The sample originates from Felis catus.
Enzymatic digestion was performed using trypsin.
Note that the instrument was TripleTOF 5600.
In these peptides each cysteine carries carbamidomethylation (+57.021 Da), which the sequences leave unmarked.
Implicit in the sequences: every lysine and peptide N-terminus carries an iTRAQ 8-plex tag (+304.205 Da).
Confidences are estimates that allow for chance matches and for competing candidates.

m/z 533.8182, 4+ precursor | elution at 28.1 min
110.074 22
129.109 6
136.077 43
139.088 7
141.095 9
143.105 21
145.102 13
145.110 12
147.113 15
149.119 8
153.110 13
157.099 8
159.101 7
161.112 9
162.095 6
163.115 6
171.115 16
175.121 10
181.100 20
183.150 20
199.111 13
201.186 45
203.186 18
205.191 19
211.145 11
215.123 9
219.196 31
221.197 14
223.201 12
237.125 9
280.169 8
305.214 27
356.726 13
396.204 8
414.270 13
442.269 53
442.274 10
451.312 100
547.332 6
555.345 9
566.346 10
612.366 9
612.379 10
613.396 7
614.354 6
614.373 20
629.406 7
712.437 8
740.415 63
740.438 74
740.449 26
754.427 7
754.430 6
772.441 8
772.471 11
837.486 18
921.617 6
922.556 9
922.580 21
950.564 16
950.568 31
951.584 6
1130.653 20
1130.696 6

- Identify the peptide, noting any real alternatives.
  1. HLGQPLPTVIGTYK	very strong, 99%

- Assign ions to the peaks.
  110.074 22 ?
129.109 6 ?
136.077 43 Imm-Y
139.088 7 ?
141.095 9 ?
143.105 21 ?
145.102 13 ?
145.110 12 ?
147.113 15 ?
149.119 8 ?
153.110 13 ?
157.099 8 ?
159.101 7 ?
161.112 9 ?
162.095 6 ?
163.115 6 ?
171.115 16 ?
175.121 10 ?
181.100 20 ?
183.150 20 ?
199.111 13 ?
201.186 45 ?
203.186 18 ?
205.191 19 ?
211.145 11 ?
215.123 9 ?
219.196 31 ?
221.197 14 ?
223.201 12 ?
237.125 9 ?
280.169 8 ?
305.214 27 tag ion
356.726 13 ?
396.204 8 ?
414.270 13 a1
442.269 53 ?
442.274 10 b1
451.312 100 y1
547.332 6 ?
555.345 9 b2
566.346 10 ?
612.366 9 ?
612.379 10 b3
613.396 7 ?
614.354 6 ?
614.373 20 y2
629.406 7 ?
712.437 8 a4
740.415 63 ?
740.438 74 b4
740.449 26 ?
754.427 7 ?
754.430 6 y4-H2O
772.441 8 y4
772.471 11 ?
837.486 18 b5
921.617 6 ?
922.556 9 ?
922.580 21 ?
950.564 16 ?
950.568 31 b6
951.584 6 ?
1130.653 20 b8-H2O
1130.696 6 ?